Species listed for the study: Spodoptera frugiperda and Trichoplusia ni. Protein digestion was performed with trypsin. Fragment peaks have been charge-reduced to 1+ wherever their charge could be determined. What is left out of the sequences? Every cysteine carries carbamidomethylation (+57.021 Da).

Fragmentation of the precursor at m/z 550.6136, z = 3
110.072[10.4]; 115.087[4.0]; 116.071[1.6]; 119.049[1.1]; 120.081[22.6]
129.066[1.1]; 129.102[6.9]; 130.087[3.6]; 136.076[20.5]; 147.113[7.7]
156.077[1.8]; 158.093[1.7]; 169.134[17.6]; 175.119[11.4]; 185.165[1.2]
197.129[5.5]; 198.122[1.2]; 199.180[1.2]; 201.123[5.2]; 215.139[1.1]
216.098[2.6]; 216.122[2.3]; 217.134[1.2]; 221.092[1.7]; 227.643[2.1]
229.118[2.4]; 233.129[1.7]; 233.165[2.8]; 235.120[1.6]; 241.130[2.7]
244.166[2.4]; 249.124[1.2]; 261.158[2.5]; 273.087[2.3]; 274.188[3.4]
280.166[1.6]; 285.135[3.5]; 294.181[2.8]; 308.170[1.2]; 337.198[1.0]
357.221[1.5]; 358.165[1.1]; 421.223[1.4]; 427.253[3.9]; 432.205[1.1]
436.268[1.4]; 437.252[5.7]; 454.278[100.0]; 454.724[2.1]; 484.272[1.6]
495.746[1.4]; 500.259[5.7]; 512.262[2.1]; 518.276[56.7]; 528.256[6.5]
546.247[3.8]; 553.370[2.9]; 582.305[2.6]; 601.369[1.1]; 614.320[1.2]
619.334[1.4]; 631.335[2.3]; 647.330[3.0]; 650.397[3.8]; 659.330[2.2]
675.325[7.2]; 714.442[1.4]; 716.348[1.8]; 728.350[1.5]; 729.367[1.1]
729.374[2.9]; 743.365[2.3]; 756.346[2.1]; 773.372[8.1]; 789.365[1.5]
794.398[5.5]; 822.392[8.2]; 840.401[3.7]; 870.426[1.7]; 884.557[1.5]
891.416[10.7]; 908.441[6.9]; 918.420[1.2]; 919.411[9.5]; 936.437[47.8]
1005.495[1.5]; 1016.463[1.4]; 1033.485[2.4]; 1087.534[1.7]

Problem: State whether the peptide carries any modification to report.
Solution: Yes, it is modified: oxidation on M13.

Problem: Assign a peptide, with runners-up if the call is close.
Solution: YGGLHFFNPVPVM(ox)R
Match confidence: 0.99
Other possibilities: none

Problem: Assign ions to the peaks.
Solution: y1 at 175.119, y3 at 421.223, y4 at 518.276, b2 at 221.092, b5 at 528.256, b6 at 675.325, b7 at 822.392, b8 at 936.437, b9 at 1033.485, y1-NH3 at 158.093, y3-CH4SO at 357.221, y4-CH4SO at 454.278, y6-CH4SO at 650.397, b8-H2O at 918.420, b8-NH3 at 919.411, b9-NH3 at 1016.463, a5 at 500.259, a6 at 647.330, a7 at 794.398, a8 at 908.441, a9 at 1005.495, int. PV-CO at 169.134, int. PV at 197.129, int. HF at 285.135, int. PVP at 294.181, int. GLH at 308.170, int. HFF at 432.205, int. HFFN at 546.247, imm(H) at 110.072, imm(F) at 120.081, imm(Y) at 136.076

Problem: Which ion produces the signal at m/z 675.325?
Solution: m/z 675.325 = b6; the first 6 residues (YGGLHF), charge 1+.

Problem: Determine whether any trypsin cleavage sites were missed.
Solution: Count: 0.